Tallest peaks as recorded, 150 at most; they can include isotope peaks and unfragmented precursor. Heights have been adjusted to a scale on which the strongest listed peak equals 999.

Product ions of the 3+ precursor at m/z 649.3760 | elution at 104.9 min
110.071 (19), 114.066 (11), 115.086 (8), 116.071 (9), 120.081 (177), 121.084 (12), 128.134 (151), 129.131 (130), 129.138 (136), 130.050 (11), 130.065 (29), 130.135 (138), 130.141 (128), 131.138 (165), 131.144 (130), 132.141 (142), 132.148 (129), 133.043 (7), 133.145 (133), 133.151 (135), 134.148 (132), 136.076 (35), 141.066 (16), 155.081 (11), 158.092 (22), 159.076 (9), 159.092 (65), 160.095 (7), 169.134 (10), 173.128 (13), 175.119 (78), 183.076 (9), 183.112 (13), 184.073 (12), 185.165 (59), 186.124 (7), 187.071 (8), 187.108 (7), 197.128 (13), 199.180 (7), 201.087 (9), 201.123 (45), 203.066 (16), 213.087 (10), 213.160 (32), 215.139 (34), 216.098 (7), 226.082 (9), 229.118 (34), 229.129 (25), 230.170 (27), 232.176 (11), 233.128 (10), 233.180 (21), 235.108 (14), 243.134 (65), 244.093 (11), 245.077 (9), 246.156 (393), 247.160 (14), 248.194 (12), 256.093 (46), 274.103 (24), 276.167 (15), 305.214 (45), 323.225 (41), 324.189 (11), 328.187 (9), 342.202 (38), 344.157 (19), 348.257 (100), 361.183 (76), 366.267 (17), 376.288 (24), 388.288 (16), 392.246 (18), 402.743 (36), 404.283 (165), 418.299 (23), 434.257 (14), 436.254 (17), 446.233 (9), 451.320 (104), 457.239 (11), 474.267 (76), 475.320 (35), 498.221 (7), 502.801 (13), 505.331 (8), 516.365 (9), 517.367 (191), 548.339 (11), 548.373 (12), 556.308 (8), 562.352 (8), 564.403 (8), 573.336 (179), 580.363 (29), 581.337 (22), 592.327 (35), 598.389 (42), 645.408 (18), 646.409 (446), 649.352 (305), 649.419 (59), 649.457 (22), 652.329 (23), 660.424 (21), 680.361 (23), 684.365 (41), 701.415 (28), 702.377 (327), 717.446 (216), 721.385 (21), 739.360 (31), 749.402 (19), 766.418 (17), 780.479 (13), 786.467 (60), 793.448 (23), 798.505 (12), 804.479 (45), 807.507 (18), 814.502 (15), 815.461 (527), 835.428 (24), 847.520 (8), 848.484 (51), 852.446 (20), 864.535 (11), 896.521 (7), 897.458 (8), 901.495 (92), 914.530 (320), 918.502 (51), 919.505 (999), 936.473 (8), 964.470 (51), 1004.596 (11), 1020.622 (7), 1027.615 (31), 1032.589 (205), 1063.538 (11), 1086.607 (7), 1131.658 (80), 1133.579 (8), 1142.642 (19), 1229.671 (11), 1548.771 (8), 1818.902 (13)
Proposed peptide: (+304.21)-VIEASDIVLEVLDAR (very strong)
Modified residues: a TMTpro tag on the N-terminus
Formula: C80[13C]7H149N19[15N]2O28
Share of listed intensity explained: 75%
Protein: Guanine nucleotide-binding protein-like 3 (Gnl3, Q811S9)
Organism: Rattus norvegicus
Order not shown by the fragments: none
Fragment matches: b(6) at 919.505; y(7) at 815.461; b(3) at 646.409; y(2) at 246.156; y(6) at 702.377; y(8) at 914.530; b(4) at 717.446; b(7) at 1032.589; b(2) at 517.367; y(5) at 573.336; reporter ion at 131.138; b(1) at 404.283; reporter ion at 128.134; reporter ion at 132.141; reporter ion at 130.135; reporter ion at 129.138; reporter ion at 133.151; reporter ion at 133.145; reporter ion at 134.148; reporter ion at 129.131; reporter ion at 131.144; reporter ion at 132.148; reporter ion at 130.141; b(6)-H2O at 901.495; b(8) at 1131.658; y(1) at 175.119; y(4) at 474.267; y(3) at 361.183; internal IE at 243.134; b(5)-H2O at 786.467; internal IV-CO at 185.165; internal ASD-H2O at 256.093; b(5) at 804.479; internal DI-CO at 201.123; whole tag at 305.214; y(6)-H2O at 684.365; internal VLE at 342.202; internal DI at 229.118; internal IE-CO at 215.139; internal IV at 213.160; y(9) at 1027.615; y(2)-NH3 at 229.129; a(1) at 376.288; internal ASD at 274.103; y(1)-NH3 at 158.092; y(3)-NH3 at 344.157; y(10) at 1142.642; internal AS-H2O at 141.066; internal SD at 203.066; y(2) iso1 at 247.160; a(7) at 1004.596; y(4)-NH3 at 457.239; y(11) at 1229.671; internal AS at 159.076; internal DIV at 328.187; internal EA at 201.087; internal EA-H2O at 183.076; internal DA at 187.071; y(5)-NH3 at 556.308; y(8)-H2O at 896.521

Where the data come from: Species sampled: Rattus norvegicus. Recorded for this sample: material: hippocampus; time: aged (70 weeks old at start); tmt mix: ethanol gavage and water gavage rats; fraction: 24. Protease for the digest: trypsin. For these measurements the instrument was Q Exactive HF.